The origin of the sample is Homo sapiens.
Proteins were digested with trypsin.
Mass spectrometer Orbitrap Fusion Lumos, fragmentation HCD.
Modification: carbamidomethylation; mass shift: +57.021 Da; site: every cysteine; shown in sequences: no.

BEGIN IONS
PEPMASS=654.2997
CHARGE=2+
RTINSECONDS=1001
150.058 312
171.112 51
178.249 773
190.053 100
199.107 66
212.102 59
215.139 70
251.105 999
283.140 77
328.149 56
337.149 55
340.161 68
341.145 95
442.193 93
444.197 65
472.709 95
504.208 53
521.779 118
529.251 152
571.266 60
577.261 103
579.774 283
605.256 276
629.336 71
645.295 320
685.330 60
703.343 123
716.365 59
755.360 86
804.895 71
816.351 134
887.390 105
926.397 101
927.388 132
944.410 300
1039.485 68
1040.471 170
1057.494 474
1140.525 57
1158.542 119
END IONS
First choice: TPENYPNAGLTM [very strong]
Bonds covered: 9 of 11
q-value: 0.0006
Species: Homo sapiens
Measured neutral mass: 1306.585 Da
Specificity: one end was not made by the enzyme
Order taken from the database: T1-P2, P6-N7
Peak labels:
- 150.058: y(1)
- 171.112: a(2)
- 199.107: b(2)
- 212.102: internal-PN
- 215.139: internal-LT
- 251.105: y(2)
- 283.140: internal-PNA
- 328.149: b(3)
- 340.161: internal-PNAG
- 341.145: internal-PEN
- 442.193: b(4)
- 504.208: internal-PENY
- 577.261: a(5)
- 605.256: b(5)
- 645.295: parent-H2O^2+
- 685.330: y(7)-H2O
- 703.343: y(7)
- 816.351: b(7)
- 887.390: b(8)
- 926.397: b(9)-H2O
- 927.388: b(9)-NH3
- 944.410: b(9)
- 1039.485: b(10)-H2O
- 1040.471: b(10)-NH3
- 1057.494: b(10)
- 1140.525: b(11)-H2O
- 1158.542: b(11)